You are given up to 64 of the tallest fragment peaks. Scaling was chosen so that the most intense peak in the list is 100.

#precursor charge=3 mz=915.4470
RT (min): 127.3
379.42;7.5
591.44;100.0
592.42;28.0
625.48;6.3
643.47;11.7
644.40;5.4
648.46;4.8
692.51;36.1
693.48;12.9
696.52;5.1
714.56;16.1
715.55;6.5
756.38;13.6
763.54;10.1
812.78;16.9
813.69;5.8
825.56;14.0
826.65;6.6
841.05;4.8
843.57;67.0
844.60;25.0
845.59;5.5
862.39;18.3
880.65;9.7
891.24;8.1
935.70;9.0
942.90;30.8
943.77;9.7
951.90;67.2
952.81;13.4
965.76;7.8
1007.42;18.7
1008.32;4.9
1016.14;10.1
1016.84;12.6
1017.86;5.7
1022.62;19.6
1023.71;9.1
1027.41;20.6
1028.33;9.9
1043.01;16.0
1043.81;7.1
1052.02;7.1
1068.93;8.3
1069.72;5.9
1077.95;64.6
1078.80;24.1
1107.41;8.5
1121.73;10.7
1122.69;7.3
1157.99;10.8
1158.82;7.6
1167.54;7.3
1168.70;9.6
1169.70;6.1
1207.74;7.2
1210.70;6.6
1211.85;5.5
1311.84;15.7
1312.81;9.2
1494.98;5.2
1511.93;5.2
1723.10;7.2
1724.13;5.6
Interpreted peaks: y_3 (379.42), y_5 (591.44), y_6 (692.51), y_7 (763.54), y_8 (935.70), y_9 (1022.62), y_10 (1121.73), y_17^2 (951.90), y_18^2 (1016.14), b_6 (643.47), b_7 (714.56), b_8 (843.57), b_11 (1168.70), b_15^2 (812.78), b_16 (1723.10), b_16^2 (862.39), b_19^2 (1027.41), b_20^2 (1077.95), y_20-18^2 (1107.41), b_6-18 (625.48), b_7-18 (696.52), b_8-18 (825.56), b_20-18^2 (1068.93), y_5 M+1 (592.42), b_6 M+1 (644.40), y_6 M+1 (693.48), b_7 M+1 (715.55), b_8-18 M+1 (826.65), b_8 M+1 (844.60), y_9 M+1 (1023.71), y_10 M+1 (1122.69), b_11 M+1 (1169.70), b_16 M+1 (1724.13)
Peptide candidates: {"AEIVTEAEPEVDNLLVSD[Carbamidomethyl]ATPDGFR": 0.90}
Mods: carbamidomethylation on D18 | Chemical formula: C118H186N30O45 | Precursor mass error: +0.1 ppm | Intensity explained: 68% | Bonds covered: 11 of 24 | Protein: Tenascin (TNC, P24821) | Species: Homo sapiens | Residues whose order the peaks leave open: A1-E6, P9-V11, D12-L15, P21-D22, G23-R25

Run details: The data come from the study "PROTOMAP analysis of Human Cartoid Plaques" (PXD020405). Sample organism: Homo sapiens. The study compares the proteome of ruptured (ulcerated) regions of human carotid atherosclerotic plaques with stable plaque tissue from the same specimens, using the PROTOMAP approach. Sample conditions: material: carotid atherosclerotic plaque tissue; clinical group: carotid atherosclerosis; method: SDS-PAGE in-gel tryptic digest, label-free LC-MS/MS; fraction: gel band 1. Proteins were subjected to digestion with trypsin. Method used for fragmentation: CID. Fragment masses are of low resolution, good to about 0.5 m/z.